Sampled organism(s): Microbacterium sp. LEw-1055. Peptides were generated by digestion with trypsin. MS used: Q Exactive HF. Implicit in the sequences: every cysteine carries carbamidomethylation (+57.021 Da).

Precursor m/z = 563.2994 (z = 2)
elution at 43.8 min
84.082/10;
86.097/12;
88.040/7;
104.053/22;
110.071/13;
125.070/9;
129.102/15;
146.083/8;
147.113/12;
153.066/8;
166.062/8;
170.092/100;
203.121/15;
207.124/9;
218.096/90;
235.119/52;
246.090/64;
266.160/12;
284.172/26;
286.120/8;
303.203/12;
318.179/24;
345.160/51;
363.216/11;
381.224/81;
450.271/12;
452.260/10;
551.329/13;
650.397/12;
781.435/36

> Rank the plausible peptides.
NMVMVVAPHK (near certain, 99%)

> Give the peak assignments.
immonium K-NH3 (84.082), immonium M (104.053), immonium H (110.071), y1-H2O (129.102), y1 (147.113), internal-PH-CO (207.124), a2 (218.096), internal-PH (235.119), b2 (246.090), y2-H2O (266.160), y2 (284.172), b3 (345.160), y3-H2O (363.216), y3 (381.224), y4 (452.260), y5 (551.329), y6 (650.397), y7 (781.435)

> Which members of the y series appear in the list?
y1, y2, y3, y4, y5, y6 and y7.

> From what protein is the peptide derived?
Translation initiation factor IF-3 (infC, A0A4Y3QKJ4, Microbacterium testaceum), residues 184 to 193; it is shared, with other genes numbering 2.

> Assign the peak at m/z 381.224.
Peak at m/z 381.224, assigned y3: the last 3 residues (PHK), charge 1+.